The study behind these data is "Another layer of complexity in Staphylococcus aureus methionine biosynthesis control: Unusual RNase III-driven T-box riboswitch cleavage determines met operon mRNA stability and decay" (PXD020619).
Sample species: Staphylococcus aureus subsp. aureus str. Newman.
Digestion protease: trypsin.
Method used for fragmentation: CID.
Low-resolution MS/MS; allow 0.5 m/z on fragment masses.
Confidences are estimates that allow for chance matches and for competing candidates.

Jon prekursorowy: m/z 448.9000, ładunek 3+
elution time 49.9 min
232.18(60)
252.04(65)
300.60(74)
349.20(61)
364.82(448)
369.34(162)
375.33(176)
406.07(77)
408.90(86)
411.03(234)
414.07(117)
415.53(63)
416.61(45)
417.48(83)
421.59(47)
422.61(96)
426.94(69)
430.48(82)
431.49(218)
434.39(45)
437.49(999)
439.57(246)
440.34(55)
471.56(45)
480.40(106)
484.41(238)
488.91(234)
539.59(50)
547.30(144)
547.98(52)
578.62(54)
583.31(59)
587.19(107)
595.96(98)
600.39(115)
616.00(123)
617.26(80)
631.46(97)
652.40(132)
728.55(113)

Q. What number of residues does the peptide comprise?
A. 11 residues long.

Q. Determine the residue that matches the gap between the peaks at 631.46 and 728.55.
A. The step is 97.09; proline (P) has residue mass 97.05 and matches it.

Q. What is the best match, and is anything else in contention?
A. NHK(+8.01)DNPFDLTK(+8.01) (0.99)

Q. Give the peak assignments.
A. 369.34: y3 +LTK(+8.01), 484.41: y4 +D, 631.46: y5 +F, 728.55: y6 +P, 364.82: y6 2+, 547.30: y9 2+ +K(+8.01)DN, 616.00: y10 2+ +H, 411.03: y10 3+, 617.26: b5, 431.49: b7 2+ +PF, 488.91: b8 2+ +D, 595.96: b10 2+ +LT, 600.39: b5-NH3

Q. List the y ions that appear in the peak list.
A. y3, y4, y5, y6, y9 and y10.